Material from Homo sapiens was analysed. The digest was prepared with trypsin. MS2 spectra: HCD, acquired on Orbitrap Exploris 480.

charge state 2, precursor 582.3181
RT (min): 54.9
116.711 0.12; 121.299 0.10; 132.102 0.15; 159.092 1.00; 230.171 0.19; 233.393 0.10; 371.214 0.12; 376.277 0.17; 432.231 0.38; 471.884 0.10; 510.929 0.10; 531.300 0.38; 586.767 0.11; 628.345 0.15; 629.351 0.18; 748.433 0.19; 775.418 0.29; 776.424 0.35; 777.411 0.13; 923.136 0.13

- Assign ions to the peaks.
  132.102 -> y1 +I; 432.231 -> b2 +[TMT6plex]-SD; 531.300 -> b3 +V; 628.345 -> b4 +P; 775.418 -> b5 +F; 159.092 -> immonium W; 230.171 -> cleaved tag

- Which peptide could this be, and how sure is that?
  [TMT6plex]-SDVPFWAI
Assignment confidence: 99%

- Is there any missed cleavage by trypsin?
  It has none.

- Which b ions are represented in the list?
  b2, b3, b4 and b5.

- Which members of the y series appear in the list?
  y1.